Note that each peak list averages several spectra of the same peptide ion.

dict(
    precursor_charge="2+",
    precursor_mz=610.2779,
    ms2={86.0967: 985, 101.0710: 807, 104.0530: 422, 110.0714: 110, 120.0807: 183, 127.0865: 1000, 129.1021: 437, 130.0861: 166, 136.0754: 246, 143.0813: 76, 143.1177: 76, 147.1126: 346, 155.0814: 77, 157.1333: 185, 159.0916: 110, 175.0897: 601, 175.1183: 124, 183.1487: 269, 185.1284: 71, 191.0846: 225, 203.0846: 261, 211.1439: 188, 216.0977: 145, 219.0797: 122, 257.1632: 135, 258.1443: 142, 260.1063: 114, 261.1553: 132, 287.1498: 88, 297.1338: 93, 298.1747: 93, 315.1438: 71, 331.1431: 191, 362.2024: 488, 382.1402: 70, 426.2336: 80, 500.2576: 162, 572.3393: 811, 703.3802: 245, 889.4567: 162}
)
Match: M(+15.99)AYAMDFINK (prob. 0.55); or MAYAM(+15.99)DFINK (prob. 0.30)
From protein: ATP-dependent lipid A-core flippase (msbA, P60752)
Protein positions: 456-465
Taxon: Escherichia coli
Assignments for the leading candidate: imm L/I 86.10 | y1-H2O+ 129.10 | imm M 104.05 | y1+ 147.11 | imm Y 136.08 | a2+ 191.08 | imm F 120.08 | y1-NH3+ 130.09 | y2+ 261.16 | b2+ 219.08 | b2-CH4SO+ 155.08 | b3+ 382.14

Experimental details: Organism of origin: Escherichia coli. Fragmented by HCD.